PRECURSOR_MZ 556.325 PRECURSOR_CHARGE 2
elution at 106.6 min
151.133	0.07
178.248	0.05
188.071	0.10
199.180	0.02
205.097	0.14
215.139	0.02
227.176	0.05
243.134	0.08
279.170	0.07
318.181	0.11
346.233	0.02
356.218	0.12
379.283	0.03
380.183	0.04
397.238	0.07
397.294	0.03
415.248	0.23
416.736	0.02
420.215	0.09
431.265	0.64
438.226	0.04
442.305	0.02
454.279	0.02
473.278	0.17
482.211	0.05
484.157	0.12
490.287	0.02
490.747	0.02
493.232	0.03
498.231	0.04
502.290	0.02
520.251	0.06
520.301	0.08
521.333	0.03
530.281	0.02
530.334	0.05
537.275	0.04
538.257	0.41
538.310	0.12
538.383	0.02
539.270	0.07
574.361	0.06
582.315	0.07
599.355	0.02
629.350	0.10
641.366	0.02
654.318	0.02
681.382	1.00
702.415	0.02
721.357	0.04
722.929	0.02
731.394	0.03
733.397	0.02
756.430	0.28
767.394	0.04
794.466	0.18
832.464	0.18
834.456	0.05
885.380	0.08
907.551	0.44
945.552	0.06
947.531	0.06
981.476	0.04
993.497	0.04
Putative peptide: IEIPEVLLW
Match confidence: 99%
Not ruled out: n/a
Mods: none | Formula: C55H86N10O14 | Cleavages seen: 6 of 8 | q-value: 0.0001 | From protein: Rap guanine nucleotide exchange factor 1 (RAPGEF1, Q13905) | Residues: 859-867 | Organism: Homo sapiens
Assignments: 199.180 = int LL-CO, 205.097 = y1, 215.139 = a2, 227.176 = int LL, 243.134 = b2, 318.181 = y2, 356.218 = b3, 431.265 = y3, 530.334 = y4, 582.315 = b5, 641.366 = y5-H2O, 681.382 = b6, 756.430 = y6, 794.466 = b7, 907.551 = b8

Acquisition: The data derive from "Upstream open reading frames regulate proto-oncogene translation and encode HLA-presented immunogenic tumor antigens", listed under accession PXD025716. This one is from Homo sapiens. Recorded for this sample: material: CD34-enriched hematopoietic progenitor cells from mobilized blood; clinical group: benign (no hematological malignancy); extract: HLA class I peptides (W6/32 immunoaffinity); method: nano-LC-MS/MS, Orbitrap Fusion Lumos, CID, positive. These are peptides measured without any protease digest. Fragment ions were generated by CID.